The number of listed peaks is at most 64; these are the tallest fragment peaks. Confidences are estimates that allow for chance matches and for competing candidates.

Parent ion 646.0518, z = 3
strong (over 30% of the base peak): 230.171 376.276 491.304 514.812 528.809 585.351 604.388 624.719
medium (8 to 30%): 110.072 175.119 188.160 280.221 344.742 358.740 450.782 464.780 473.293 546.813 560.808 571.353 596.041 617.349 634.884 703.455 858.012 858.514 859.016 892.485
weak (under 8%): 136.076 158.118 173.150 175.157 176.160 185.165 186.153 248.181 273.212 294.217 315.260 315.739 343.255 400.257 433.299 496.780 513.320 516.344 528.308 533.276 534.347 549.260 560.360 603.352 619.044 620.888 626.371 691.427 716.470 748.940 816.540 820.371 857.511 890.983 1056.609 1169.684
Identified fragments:
* 376.276 = y1 +K(+229.16)
* 491.304 = y2 +D
* 604.388 = y3 +L
* 703.455 = y4 +V
* 816.540 = y5 +L
* 294.217 = b1++ +(+229.16)-K(+229.16)
* 716.470 = b2 +E
* 358.740 = b2++
* 496.780 = b4++ +M(+15.99)E
* 560.808 = b5++ +Q
* 617.349 = b6++ +L
* 473.293 = y2-H2O
* 400.257 = y5-NH3++
* 1056.609 = y7-NH3
* 528.809 = y7-NH3++
* 624.719 = precursor-CH4SO+++
* 230.171 = whole tag
Best candidate: (+229.16)-K(+229.16)EM(+15.99)EQLVLDK(+229.16)
Certainty: secure
Other possibilities: none
Molecular formula: C77[13C]12H153N16[15N]3O25S
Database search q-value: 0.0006
Source protein: Synapse-associated protein 1 (Syap1, Q9D5V6)
Position in protein: 306-315
Organism: Mus musculus
Neutral mass: 1935.134 Da
Residues whose order the peaks leave open: M3-E4

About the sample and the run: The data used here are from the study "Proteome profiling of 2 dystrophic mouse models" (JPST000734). Origin (species): Mus musculus. The sample: strain: C57BL/6 background; material: tibialis anterior muscle; health: mixed: healthy and Duchenne muscular dystrophy models; time: 16 weeks of age; multiplexed genotypes: wild type, mdx, mdx52 (3 mice each); fraction: IEF fraction 60. Digestion of the proteins employed trypsin. How were the spectra acquired? On Q Exactive, using HCD.